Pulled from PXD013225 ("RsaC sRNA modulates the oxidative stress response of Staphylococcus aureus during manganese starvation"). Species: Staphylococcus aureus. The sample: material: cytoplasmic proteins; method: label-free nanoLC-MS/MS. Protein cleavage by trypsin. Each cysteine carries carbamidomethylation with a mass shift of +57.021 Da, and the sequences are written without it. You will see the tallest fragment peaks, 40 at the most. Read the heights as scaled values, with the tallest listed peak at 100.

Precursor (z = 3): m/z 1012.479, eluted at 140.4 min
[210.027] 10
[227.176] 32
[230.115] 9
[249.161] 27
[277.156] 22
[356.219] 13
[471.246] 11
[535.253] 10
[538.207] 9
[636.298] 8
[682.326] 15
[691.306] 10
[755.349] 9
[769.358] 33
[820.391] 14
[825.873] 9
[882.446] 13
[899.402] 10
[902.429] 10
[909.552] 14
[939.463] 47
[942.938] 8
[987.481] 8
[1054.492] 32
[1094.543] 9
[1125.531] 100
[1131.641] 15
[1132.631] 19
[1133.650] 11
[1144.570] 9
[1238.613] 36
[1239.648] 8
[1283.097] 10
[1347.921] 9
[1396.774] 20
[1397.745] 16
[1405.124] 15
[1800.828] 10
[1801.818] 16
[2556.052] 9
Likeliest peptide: LIEDYMQDVKGDENFIADGLSFEQMK - 90%
PTMs: none
Molecular formula: C133H203N31O46S2
Monoisotopic mass: 3034.3940 Da
Bonds covered: 13 of 25
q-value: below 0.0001
Source protein: Glycine--tRNA ligase (glyQS, P67034)
Residues: 102-127
Order not fixed by the main ion series: Y5-K10, G11-N14, E23-K26
Annotation: y10 1125.531, y8 939.463, y11 1238.613, y6 769.358, b2 227.176, y9 1054.492, y16 13C 1801.818, y5 682.326, y24²⁺ 1405.124, b3 356.219, y7 882.446, b4 471.246, y22²⁺ 1283.097, y16 1800.828, y4 535.253, b15²⁺ 899.402, b14²⁺ 825.873